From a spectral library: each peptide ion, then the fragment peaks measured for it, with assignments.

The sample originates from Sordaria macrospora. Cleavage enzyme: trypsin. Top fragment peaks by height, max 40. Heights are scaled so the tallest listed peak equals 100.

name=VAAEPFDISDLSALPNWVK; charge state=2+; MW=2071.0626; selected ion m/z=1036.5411
|ProductMz|relative abundance [%]|assignment|
|:-:|:-:|:-:|
|171.11|27|b2|
|197.13|5||
|201.09|14|internal AE|
|217.13|12|internal PF-CO|
|242.15|35|b3|
|245.13|5|internal PF|
|272.12|9|internal AAE|
|301.84|6||
|360.16|41|internal PFD|
|371.19|11|b4|
|398.18|12|internal PNW|
|432.26|5|y3|
|445.25|8||
|471.19|5||
|473.24|15|internal PFDI|
|497.25|13|internal PNWV|
|626.33|7|y5-NH3|
|643.36|100|y5|
|644.35|25||
|675.30|17|internal PFDISD|
|756.44|18|y6|
|791.42|9||
|827.48|13|y7|
|851.44|12|y15++|
|914.51|33|y8|
|946.45|5||
|1027.59|22|y9|
|1059.51|10||
|1130.59|6||
|1142.62|18|y10|
|1227.64|26||
|1229.65|67|y11|
|1284.65|7||
|1285.68|6||
|1342.74|22|y12|
|1355.70|6||
|1457.74|21|y13|
|1604.83|7|y14|
|1701.89|66|y15|
|1702.87|8||
Confidence in the match: 99%

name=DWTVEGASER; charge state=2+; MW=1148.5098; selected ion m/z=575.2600
|ProductMz|relative abundance [%]|assignment|
|:-:|:-:|:-:|
|84.04|9|immonium E-H2O|
|84.08|12||
|86.10|34||
|102.05|7|immonium E|
|110.07|11||
|120.08|11||
|129.10|21||
|130.06|29||
|136.07|7||
|143.04|13||
|159.09|6|immonium W|
|173.13|14|internal TV-CO|
|175.12|18|y1|
|183.11|7|internal TV-H2O|
|201.12|11|internal TV|
|216.10|9|internal GAS|
|217.08|11|internal SE|
|249.12|7||
|263.15|13||
|268.09|12||
|274.12|62|a2|
|277.12|10||
|284.10|19|b2-H2O|
|286.10|9||
|302.11|38|b2|
|315.18|9||
|373.16|10||
|385.15|26|b3-H2O|
|388.22|9||
|391.19|6|y3|
|403.16|13|b3|
|462.23|6|y4|
|484.21|9|b4-H2O|
|519.25|61|y5|
|630.28|9|y6-H2O|
|648.29|86|y6|
|747.36|58|y7|
|774.35|17||
|848.40|100|y8|
|1002.43|8||
Confidence in the match: 99%

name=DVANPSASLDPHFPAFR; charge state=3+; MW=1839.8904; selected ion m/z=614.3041
|ProductMz|relative abundance [%]|assignment|
|:-:|:-:|:-:|
|127.09|2||
|141.07|4||
|142.09|3||
|166.06|2||
|167.08|3|internal PS-H2O|
|169.06|2||
|175.12|2|y1|
|185.09|3|internal PS|
|187.11|57|a2|
|215.10|37|b2|
|235.12|16|internal PH|
|238.12|5|internal PSA-H2O|
|256.13|5|internal PSA|
|286.14|12|b3|
|301.79|3||
|313.15|2||
|313.19|3||
|325.15|5||
|355.16|3||
|371.17|6||
|382.19|3|internal PHF|
|387.71|5|y6++|
|400.18|2|b4|
|436.23|20|y7++|
|490.28|35|y4|
|553.26|3||
|571.27|19|internal PSASLD|
|629.32|4|y11++|
|637.35|24|y5|
|672.83|6|y12++|
|774.40|6|y6|
|805.39|3|y15-NH3++|
|854.43|2|y7-NH3|
|871.46|100|y7|
|952.44|3|b10-H2O|
|986.49|11|y8|
|1099.55|5||
|1186.60|13|y10|
|1257.63|6|y11|
|1441.72|27|y13|
Confidence in the match: 99%